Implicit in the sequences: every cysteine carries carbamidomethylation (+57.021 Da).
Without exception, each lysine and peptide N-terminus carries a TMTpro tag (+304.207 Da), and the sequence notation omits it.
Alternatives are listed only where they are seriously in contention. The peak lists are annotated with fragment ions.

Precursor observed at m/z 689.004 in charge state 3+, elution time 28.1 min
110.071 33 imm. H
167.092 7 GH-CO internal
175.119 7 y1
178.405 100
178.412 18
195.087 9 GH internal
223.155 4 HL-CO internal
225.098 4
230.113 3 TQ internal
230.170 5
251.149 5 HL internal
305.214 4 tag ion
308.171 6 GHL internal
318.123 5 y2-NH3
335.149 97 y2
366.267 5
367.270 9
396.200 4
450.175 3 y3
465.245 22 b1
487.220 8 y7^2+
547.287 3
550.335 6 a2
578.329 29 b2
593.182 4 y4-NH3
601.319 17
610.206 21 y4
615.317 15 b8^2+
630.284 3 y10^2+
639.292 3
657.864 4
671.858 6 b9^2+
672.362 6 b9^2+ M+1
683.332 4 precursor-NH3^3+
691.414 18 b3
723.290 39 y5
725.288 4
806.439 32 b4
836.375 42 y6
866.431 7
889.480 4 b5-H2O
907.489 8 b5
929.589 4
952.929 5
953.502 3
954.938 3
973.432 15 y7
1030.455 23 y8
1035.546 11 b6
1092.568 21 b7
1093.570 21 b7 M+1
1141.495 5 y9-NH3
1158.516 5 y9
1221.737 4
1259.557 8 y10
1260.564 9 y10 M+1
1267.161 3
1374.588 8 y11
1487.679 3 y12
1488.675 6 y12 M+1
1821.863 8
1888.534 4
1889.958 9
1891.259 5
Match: CLLDTQGHLICDCR (99%)
Formula: C78[13C]7H142N24[15N]2O27S3
Calculated monoisotopic mass: 2063.9875 Da
Bonds covered: 13 of 13
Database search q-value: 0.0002
Order not shown by the fragments: none

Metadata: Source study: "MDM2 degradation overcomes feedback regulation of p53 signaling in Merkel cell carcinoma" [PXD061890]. Species: Homo sapiens. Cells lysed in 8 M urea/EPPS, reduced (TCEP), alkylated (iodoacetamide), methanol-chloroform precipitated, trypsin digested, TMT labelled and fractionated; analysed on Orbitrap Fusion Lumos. Digestion: trypsin. Recorded with HCD fragmentation (instrument: Orbitrap Fusion Lumos).